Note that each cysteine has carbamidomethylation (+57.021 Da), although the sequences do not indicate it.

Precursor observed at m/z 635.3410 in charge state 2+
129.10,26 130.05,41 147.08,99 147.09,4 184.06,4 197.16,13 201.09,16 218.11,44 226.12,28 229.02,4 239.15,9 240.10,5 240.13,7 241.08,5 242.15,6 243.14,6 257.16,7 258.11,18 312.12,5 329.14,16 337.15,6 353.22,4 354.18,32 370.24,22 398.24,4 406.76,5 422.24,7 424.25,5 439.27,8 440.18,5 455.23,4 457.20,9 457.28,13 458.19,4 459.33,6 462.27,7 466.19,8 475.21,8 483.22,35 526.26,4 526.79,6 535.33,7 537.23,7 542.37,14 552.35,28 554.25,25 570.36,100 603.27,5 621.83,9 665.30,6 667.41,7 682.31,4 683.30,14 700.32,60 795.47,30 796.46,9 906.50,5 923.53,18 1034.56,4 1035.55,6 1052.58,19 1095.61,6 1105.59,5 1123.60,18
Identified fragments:
| m/z | ion |
|---|---|
| 570.36 | b5 |
| 147.08 | y1 |
| 700.32 | y6 |
| 218.11 | y2 |
| 130.05 | y1-NH3 |
| 483.22 | internal PQQE |
| 354.18 | internal PQQ |
| 795.47 | b7 |
| 552.35 | b5-H2O |
| 226.12 | internal PQ |
| 554.25 | internal PQQEA |
| 370.24 | b3 |
| 1052.58 | b9 |
| 923.53 | b8 |
| 1123.60 | b10 |
| 258.11 | internal QE |
| 329.14 | y3-H2O |
| 201.09 | y2-NH3 |
| 542.37 | a5 |
| 683.30 | y6-NH3 |
| 457.28 | b4 |
| 457.20 | y4-H2O |
| 239.15 | b2-H2O |
| 475.21 | y4 |
| 439.27 | b4-H2O |
| 240.13 | b2-NH3 |
| 257.16 | b2 |
| 667.41 | b6 |
| 462.27 | b8 2+ |
| 526.79 | b9 2+ |
| 1095.61 | a10 |
| 1035.55 | b9-NH3 |
| 242.15 | internal QL |
| 240.10 | internal QE-H2O |
| 906.50 | b8-NH3 |
| 603.27 | y5 |
| 353.22 | b3-NH3 |
| 1034.56 | b9-H2O |
| 398.24 | b7 2+ |
Best hit: KQLSLPQQEAQ, 0.99
PTMs: none; Chemical formula: C54H92N16O19; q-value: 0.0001; Precursor neutral mass: 1268.667 Da; Order not shown by the fragments: K1-Q2

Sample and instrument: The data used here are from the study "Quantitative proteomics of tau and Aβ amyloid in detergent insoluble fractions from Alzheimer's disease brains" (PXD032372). The sample material stems from Homo sapiens. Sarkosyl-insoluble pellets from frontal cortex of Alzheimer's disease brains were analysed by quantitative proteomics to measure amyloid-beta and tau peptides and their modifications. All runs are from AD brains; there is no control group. Sample details: material: frontal cortex; clinical group: Alzheimer's disease. Digestion enzyme: Lys-N. Instrument = Orbitrap Eclipse; fragmentation = HCD.